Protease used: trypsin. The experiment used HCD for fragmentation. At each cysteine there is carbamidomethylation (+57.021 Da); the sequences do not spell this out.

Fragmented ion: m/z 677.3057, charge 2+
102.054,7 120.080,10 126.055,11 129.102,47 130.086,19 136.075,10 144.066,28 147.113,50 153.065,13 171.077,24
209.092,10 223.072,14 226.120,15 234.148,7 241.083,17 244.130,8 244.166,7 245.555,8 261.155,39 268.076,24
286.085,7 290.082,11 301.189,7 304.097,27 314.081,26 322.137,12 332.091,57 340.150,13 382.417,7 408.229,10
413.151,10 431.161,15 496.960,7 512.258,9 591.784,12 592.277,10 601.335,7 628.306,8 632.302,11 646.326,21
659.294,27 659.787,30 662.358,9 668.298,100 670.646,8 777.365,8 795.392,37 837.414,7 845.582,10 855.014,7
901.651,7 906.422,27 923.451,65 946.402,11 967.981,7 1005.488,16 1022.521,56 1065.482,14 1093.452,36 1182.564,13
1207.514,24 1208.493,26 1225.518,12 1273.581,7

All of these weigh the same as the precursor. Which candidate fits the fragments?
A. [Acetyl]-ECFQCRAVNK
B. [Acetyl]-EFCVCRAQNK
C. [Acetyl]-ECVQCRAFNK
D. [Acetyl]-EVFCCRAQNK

C, that is, [Acetyl]-ECVQCRAFNK.

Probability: 99%
What each peak is: 102.054 is imm(E); 120.080 is imm(F); 129.102 is y1-H2O; 130.086 is y1-NH3; 144.066 is a1; 147.113 is y1; 244.130 is y2-NH3; 261.155 is y2; 304.097 is a2; 314.081 is b2-H2O; 332.091 is b2; 408.229 is y3; 413.151 is b3-H2O; 431.161 is b3; 591.784 is y9²⁺; 668.298 is parent-H2O²⁺; 795.392 is y6; 906.422 is y7-NH3; 923.451 is y7; 946.402 is b7; 1005.488 is y8-NH3; 1022.521 is y8; 1093.452 is b8; 1182.564 is y9; 1207.514 is b9